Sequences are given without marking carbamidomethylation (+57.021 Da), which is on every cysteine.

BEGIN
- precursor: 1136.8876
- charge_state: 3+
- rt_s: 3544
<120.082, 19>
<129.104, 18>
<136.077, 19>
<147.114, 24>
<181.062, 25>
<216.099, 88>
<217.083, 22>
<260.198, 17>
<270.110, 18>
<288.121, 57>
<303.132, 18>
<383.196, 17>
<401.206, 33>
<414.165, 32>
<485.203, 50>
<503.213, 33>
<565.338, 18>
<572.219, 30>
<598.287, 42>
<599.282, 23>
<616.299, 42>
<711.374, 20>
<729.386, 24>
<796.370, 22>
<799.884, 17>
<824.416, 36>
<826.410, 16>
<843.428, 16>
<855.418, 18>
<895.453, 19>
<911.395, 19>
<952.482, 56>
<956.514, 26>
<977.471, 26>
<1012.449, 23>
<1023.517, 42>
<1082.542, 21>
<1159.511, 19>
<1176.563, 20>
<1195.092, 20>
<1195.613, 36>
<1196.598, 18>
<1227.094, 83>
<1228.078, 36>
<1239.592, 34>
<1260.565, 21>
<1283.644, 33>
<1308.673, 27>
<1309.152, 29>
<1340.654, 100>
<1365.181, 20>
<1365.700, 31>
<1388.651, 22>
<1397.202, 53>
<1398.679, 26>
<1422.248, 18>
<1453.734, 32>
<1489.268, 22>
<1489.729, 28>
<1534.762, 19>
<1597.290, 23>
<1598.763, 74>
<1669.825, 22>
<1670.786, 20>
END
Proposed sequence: SQSEALLNITNNGIHFAPLQTFTDEEM[Oxidation]MIK (low, 55%) / SQSEALLNITNNGIHFAPLQTFTDEEMM[Oxidation]IK (low, 40%)
Taxon: Homo sapiens | Precursor neutral mass: 3407.641 Da
Annotated peaks (first sequence): {"1340.654": "y23++", "216.099": "b2", "1227.094": "y21++", "1598.763": "y13", "288.121": "internal SEA", "1397.202": "y24++", "485.203": "b5-H2O", "616.299": "b6", "598.287": "b6-H2O", "401.206": "internal SEAL", "503.213": "b5", "1283.644": "y22++", "414.165": "b4-H2O", "1453.734": "y25++", "977.471": "y16++", "956.514": "b9", "729.386": "b7", "147.114": "y1", "1597.290": "y28++", "1012.449": "y8", "599.282": "b6-NH3", "796.370": "y6", "1669.825": "y14", "1489.268": "y26++", "217.083": "internal SE", "1260.565": "y10", "1195.092": "y21-CH4SO++", "1176.563": "y20++", "711.374": "b7-H2O", "120.082": "imm(F)", "1159.511": "y9", "1534.762": "y13-CH4SO", "911.395": "y7", "129.104": "y1-H2O", "303.132": "b3", "270.110": "internal SEA-H2O", "260.198": "y2", "799.884": "y13++", "826.410": "b8-NH3", "843.428": "b8"}

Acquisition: Material from Homo sapiens was analysed. Fragmentation: HCD.